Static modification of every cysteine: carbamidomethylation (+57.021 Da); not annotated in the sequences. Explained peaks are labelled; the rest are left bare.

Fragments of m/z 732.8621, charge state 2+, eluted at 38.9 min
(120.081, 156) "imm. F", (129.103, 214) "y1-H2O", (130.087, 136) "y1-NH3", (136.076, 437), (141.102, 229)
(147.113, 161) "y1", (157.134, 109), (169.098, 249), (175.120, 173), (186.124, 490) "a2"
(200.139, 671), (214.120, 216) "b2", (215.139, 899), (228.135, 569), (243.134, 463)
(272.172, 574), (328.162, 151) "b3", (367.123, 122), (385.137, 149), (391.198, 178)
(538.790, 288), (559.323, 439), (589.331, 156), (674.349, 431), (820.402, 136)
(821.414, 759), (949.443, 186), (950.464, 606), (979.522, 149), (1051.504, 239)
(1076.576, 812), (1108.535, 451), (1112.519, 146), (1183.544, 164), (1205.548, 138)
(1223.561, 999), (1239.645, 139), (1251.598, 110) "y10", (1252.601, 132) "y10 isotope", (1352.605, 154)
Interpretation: NVNVQNFHMSFK - fairly high
Modified residues: none | Chemical formula: C65H97N19O18S | Calculated monoisotopic mass: 1463.6980 Da | Precursor error: +8.0 ppm | Matched intensity: 14% | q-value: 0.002 | Observed mass: 1463.710 Da

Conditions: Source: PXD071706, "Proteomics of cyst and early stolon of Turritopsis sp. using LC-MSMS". Sample conditions: organism: Turritopsis sp; material: cyst; treatment: mechanical injury. The proteins were cleaved with trypsin. Which instrument and fragmentation? LTQ Orbitrap and HCD.